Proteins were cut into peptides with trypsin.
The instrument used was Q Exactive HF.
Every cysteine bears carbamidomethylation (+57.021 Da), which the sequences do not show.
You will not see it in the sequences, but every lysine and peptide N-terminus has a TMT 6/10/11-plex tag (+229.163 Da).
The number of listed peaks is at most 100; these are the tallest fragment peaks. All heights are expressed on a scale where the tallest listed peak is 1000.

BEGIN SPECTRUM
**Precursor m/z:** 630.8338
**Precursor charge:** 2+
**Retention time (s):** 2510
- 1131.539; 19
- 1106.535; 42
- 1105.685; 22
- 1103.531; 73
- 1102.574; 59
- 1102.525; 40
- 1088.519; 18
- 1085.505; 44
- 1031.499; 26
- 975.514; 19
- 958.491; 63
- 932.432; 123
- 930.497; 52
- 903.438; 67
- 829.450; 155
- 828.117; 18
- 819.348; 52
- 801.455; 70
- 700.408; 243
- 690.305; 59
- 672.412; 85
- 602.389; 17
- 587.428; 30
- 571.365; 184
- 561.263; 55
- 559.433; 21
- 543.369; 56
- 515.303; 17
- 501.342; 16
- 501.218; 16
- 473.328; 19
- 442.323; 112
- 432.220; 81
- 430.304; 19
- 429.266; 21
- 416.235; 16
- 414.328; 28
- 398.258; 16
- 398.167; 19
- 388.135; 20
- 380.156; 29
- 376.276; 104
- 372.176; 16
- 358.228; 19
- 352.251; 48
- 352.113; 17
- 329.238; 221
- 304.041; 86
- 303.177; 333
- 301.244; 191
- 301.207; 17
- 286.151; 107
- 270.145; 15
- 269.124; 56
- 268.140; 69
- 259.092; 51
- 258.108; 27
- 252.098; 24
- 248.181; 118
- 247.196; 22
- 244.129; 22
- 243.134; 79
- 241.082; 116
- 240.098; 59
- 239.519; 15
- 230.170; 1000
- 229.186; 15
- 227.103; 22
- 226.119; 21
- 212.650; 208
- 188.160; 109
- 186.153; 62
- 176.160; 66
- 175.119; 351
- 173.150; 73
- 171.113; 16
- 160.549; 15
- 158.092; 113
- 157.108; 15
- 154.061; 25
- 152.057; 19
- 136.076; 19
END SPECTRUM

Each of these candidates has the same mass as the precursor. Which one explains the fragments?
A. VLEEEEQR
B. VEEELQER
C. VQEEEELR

A, sequence VLEEEEQR.

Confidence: 0.99
What each peak is: 230.170 (whole tag), 175.119 (y1), 303.177 (y2), 700.408 (b4), 329.238 (b1), 301.244 (a1), 571.365 (b3), 829.450 (b5), 932.432 (y7), 241.082 (internal EE-H2O), 158.092 (y1-NH3), 442.323 (b2), 286.151 (y2-NH3), 672.412 (a4), 432.220 (y3), 243.134 (internal LE), 801.455 (a5), 958.491 (b6), 690.305 (y5), 240.098 (internal EQ-H2O), 543.369 (a3), 561.263 (y4), 819.348 (y6), 930.497 (a6), 259.092 (internal EE), 414.328 (a2), 258.108 (internal EQ), 388.135 (internal EEE), 501.218 (internal LEEE), 372.176 (internal LEE), 157.108 (y1-H2O)